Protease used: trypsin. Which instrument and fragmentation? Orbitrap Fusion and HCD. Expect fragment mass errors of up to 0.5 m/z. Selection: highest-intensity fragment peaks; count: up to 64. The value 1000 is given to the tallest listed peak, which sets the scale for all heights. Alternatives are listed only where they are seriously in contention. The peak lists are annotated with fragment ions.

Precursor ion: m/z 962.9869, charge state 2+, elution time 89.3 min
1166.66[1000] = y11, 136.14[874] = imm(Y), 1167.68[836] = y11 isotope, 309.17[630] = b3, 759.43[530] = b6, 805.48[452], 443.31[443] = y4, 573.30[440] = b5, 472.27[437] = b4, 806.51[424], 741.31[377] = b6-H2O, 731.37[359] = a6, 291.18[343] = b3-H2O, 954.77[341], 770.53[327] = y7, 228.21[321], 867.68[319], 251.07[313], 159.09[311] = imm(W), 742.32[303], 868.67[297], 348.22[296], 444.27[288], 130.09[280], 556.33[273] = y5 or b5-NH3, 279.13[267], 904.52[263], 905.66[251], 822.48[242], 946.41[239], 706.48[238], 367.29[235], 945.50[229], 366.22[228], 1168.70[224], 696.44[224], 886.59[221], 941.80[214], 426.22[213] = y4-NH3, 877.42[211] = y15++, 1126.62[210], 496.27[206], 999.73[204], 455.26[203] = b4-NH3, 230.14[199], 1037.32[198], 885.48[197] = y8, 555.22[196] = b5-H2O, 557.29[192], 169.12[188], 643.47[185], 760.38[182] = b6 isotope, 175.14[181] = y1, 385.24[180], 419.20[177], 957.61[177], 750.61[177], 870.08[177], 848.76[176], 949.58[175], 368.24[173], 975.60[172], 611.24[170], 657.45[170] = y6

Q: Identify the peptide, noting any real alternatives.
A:
1. GNHYTWPAIDITLPGNR - very strong, 99%

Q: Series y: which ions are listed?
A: y1, y4, y6, y7, y8, y11 and y15.

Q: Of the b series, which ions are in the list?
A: b3, b4, b5 and b6.